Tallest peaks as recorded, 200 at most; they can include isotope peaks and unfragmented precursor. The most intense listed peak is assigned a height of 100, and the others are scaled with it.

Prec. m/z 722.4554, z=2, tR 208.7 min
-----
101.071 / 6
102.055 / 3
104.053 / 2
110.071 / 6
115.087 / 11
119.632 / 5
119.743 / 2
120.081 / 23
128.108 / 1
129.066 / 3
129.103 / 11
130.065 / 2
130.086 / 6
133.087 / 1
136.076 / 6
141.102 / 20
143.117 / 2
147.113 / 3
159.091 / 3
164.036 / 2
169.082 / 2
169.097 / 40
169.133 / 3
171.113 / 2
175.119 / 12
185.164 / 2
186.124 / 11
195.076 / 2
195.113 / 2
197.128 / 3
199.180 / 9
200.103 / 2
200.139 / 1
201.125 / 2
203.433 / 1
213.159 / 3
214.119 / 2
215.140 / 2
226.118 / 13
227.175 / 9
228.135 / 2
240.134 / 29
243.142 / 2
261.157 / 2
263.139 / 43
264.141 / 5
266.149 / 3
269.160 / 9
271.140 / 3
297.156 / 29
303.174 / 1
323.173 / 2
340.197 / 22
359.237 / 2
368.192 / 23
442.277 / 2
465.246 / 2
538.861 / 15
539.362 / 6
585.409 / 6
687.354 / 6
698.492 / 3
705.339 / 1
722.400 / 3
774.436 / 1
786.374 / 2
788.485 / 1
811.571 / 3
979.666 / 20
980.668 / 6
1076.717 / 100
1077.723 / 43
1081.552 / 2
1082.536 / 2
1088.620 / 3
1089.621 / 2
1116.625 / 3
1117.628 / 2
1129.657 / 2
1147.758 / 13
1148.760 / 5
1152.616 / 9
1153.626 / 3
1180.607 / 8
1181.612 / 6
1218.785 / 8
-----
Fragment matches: 175.12 -> y1; 359.24 -> y3; 585.41 -> y5; 698.49 -> y6; 811.57 -> y7; 979.67 -> y9; 1076.72 -> y10; 538.86 -> y10 2+; 1147.76 -> y11; 1218.79 -> y12; 129.07 -> b2; 226.12 -> b3; 297.16 -> b4; 368.19 -> b5; 465.25 -> b6; 101.07 -> a2; 269.16 -> a4; 340.20 -> a5; 141.10 -> internal AP-CO; 169.10 -> internal AP; 195.11 -> internal PP; 199.18 -> internal LL-CO; 227.18 -> internal LL; 240.13 -> internal APA; 266.15 -> internal APP; 539.36 -> y10 2+ isotope; 980.67 -> y9 isotope; 1077.72 -> y10 isotope; 1148.76 -> y11 isotope
Proposed peptide: GAPAAPPALLLLLAR
Confidence: 99%
Modified residues: none; Elemental formula: C68H118N18O16; Calculated monoisotopic mass: 1442.8973 Da; Precursor mass error: -0.7 ppm; Explained intensity: 65%; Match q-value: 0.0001; Protein's organism: Taeniopygia guttata; Measured neutral mass: 1442.896 Da; Stretches of unproven order: G1-A2, P7-A8, L13-A14

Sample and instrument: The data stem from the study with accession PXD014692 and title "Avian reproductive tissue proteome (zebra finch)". The specimen is from Taeniopygia guttata. Conditions of this sample: run type: fraction series; extract: RIPA buffer protein extract, SDS-PAGE in-gel tryptic digest. Protein cleavage by trypsin. The spectra come from Q Exactive, and fragmentation was by HCD.